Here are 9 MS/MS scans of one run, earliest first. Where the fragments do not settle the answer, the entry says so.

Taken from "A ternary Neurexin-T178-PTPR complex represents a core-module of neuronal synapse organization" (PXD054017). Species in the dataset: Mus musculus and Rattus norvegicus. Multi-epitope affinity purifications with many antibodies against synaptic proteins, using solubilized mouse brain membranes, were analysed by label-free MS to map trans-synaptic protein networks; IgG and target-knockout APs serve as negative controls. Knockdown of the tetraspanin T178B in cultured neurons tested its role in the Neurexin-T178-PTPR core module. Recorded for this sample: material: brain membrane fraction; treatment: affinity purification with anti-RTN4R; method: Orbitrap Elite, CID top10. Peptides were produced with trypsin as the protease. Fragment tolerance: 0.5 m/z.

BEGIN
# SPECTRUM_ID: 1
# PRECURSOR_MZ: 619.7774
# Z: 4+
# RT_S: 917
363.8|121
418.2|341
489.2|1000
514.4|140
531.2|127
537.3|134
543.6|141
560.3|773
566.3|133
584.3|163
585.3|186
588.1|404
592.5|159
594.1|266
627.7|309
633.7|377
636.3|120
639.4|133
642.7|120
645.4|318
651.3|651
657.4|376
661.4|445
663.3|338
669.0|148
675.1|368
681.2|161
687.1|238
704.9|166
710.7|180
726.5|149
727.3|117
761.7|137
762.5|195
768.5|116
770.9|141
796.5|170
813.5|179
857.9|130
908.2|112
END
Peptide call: HSDSGSDSKH[Carbamidomethyl]DATASSSTTAAATAR - very low; else H[Carbamidomethyl]SDSGSDSKHDATASSSTTAAATAR - very low; else HSDSGSDSK[Carbamidomethyl]HDATASSSTTAAATAR - very low; else [Carbamidomethyl]-HSDSGSDSKHDATASSSTTAAATAR - very low
Ion assignments for the first candidate: 489.2 is y(5)+; 560.3 is y(6)+; 661.4 is y(7)+; 633.7 is y(14)++; 418.2 is y(4)+; 663.3 is b(20)+++; 762.5 is y(8)+; 770.9 is b(15)++; 857.9 is b(17)++; 636.3 is y(19)+++; 908.2 is b(18)++

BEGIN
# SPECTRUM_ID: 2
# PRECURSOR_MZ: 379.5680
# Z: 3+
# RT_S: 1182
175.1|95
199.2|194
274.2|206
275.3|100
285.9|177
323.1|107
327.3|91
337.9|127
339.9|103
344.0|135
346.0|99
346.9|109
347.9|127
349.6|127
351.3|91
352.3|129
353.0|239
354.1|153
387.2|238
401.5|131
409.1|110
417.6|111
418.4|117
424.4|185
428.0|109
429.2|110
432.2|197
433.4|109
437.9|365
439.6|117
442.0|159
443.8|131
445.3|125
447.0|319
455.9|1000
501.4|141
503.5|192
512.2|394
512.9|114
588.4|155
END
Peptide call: LLKH[Carbamidomethyl]SNIVR - low; else LLK[Carbamidomethyl]HSNIVR - very low
Ion assignments for the first candidate: 455.9 is y(7)++; 512.2 is y(8)++; 447.0 is y(7)-H2O++; 387.2 is y(3)+; 274.2 is y(2)+; 432.2 is b(7)++; 199.2 is a(2)+; 588.4 is y(5)+; 501.4 is y(4)+; 175.1 is y(1)+; 327.3 is a(3)+

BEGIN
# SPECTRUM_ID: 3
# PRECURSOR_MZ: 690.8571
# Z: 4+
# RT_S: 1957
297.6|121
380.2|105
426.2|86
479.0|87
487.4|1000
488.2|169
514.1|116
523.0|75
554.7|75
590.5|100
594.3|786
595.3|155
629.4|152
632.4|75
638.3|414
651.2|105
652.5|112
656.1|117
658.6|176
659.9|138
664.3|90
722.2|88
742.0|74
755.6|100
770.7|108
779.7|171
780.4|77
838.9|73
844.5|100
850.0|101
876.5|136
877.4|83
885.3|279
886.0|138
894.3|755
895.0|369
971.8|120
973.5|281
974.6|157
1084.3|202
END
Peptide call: GTAPAASQ[Deamidated]PAGKPQPGPTTAPGPQPAGPPR - low; else GTAPAASQPAGKPQ[Deamidated]PGPTTAPGPQPAGPPR - very low
Ion assignments for the first candidate: 487.4 is y(10)++; 594.3 is y(6)+; 894.3 is b(20)++; 973.5 is y(10)+; 1084.3 is b(24)++; 974.6 is y(10)+ isotope; 595.3 is y(6)+ isotope; 876.5 is y(9)+; 297.6 is y(6)++; 971.8 is b(22)++; 380.2 is b(5)-H2O+; 850.0 is b(19)-H2O++; 844.5 is y(27)+++; 722.2 is y(7)+; 426.2 is y(4)+; 877.4 is y(9)+ isotope; 523.0 is y(11)++; 632.4 is b(14)++

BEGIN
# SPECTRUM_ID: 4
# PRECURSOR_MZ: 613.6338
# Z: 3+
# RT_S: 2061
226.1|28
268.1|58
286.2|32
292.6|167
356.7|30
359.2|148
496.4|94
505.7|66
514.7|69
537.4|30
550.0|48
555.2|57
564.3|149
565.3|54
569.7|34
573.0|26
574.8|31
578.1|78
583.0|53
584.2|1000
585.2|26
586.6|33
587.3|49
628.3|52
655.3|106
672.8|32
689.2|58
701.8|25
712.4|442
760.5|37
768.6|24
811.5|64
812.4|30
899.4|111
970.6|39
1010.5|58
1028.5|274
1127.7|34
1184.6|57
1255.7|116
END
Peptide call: [Formyl]-EKPLSGGDSEVGAPQPSR - medium; else EK[Formyl]PLSGGDSEVGAPQPSR - very low
Source protein: Protein bassoon (Bsn, O88737) | Protein's organism: Mus musculus
Ion assignments for the first candidate: 584.2 is y(5)+; 712.4 is y(7)+; 1028.5 is b(10)+; 292.6 is y(5)++ or b(5)++; 564.3 is b(11)++; 359.2 is y(3)+; 1255.7 is b(13)+; 899.4 is b(9)+; 655.3 is y(6)+; 496.4 is b(4)+; 811.5 is y(8)+; 268.1 is b(2)-H2O+; 1184.6 is b(12)+; 628.3 is b(13)++; 1127.7 is b(11)+; 286.2 is b(2)+; 356.7 is y(7)++; 585.2 is y(5)+ isotope; 768.6 is y(16)-H2O++

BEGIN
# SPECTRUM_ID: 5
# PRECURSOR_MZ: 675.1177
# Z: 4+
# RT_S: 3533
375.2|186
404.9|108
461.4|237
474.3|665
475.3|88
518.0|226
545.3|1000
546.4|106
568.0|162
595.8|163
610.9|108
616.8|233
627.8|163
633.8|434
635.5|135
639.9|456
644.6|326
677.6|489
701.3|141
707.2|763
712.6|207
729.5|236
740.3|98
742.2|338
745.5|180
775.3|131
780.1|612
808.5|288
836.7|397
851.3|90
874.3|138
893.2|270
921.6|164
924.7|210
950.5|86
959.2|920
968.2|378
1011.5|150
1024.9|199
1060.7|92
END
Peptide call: unassigned

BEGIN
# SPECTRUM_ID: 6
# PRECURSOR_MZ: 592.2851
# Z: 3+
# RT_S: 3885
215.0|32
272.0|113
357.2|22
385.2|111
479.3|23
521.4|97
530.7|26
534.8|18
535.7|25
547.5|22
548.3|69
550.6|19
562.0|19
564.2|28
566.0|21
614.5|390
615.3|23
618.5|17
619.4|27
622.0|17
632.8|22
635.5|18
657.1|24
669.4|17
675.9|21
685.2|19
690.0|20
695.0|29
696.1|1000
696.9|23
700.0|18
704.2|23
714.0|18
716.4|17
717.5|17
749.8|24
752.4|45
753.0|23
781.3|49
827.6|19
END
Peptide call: [Formyl]-GEGLYADPYGLLHEGR - low
Ion assignments: 696.1 is y(12)++; 614.5 is y(11)++; 272.0 is b(3)+; 385.2 is b(4)+; 521.4 is y(9)++; 548.3 is b(5)+; 752.4 is y(13)++; 215.0 is b(2)+; 619.4 is b(6)+; 357.2 is a(4)+

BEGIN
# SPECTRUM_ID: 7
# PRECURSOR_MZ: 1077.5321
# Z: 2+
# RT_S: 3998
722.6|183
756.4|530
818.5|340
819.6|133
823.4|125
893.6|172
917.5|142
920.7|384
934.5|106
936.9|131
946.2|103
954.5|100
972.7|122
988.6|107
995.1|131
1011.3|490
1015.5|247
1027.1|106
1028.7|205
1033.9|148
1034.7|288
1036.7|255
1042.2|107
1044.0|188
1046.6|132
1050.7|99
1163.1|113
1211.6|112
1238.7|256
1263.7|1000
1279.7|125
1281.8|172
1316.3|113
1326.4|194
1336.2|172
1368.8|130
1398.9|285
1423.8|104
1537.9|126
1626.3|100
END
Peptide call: [Formyl]-LQVC[Carbamidomethyl]NLC[Carbamidomethyl]GFNPTPHLVEK - low
Ion assignments: 756.4 is b(6)+; 920.7 is y(8)+; 1034.7 is y(9)+; 1398.9 is y(12)+; 1238.7 is y(11)+; 722.6 is y(6)+; 893.6 is y(15)++; 823.4 is y(7)+

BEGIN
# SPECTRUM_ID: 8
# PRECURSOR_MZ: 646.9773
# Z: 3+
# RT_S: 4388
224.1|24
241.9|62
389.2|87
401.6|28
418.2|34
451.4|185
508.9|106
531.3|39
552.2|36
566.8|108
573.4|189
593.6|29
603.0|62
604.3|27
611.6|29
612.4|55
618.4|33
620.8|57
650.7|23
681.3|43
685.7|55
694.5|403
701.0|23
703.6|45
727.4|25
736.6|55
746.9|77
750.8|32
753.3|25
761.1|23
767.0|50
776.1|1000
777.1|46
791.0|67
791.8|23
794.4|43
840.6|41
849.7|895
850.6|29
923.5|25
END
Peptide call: [Formyl]-NVFYELEDVRDIQDR - fairly high
PTMs: formylation on the N-terminus | Explained intensity: 75% | Bond coverage: 9 of 14
Ion assignments: 776.1 is y(12)++; 849.7 is y(13)++; 694.5 is y(11)++; 573.4 is y(9)++; 451.4 is y(7)++; 566.8 is y(13)+++; 508.9 is y(8)++; 389.2 is b(3)+; 794.4 is b(6)+; 681.3 is b(5)+; 531.3 is y(4)+; 418.2 is y(3)+; 923.5 is b(7)+; 224.1 is b(2)-H2O+

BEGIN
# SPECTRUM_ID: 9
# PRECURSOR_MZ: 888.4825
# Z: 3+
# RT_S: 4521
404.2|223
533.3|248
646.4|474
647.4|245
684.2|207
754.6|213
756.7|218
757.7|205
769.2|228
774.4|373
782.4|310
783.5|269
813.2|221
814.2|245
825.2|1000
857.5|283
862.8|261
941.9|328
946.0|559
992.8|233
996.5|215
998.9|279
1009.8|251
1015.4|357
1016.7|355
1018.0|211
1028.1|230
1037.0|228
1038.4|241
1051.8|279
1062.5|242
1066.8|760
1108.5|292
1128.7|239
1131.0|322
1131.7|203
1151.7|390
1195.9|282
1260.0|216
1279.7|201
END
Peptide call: [Carbamidomethyl]-LQLEQIQQLQQQLQLQLEEQK - very low; else LQLE[Carbamidomethyl]QIQQLQQQLQLQLEEQK - very low
Ion assignments for the first candidate: 825.2 is b(13)++; 946.0 is b(15)++; 646.4 is y(5)+; 1151.7 is b(9)+; 774.4 is y(6)+; 1015.4 is y(8)+; 941.9 is y(15)++; 1131.0 is b(18)++; 782.4 is b(6)+; 1009.8 is b(16)++; 533.3 is y(4)+; 647.4 is y(5)+ isotope; 1062.5 is y(17)++; 1128.7 is y(9)+; 404.2 is y(3)+; 756.7 is y(12)++; 1279.7 is b(10)+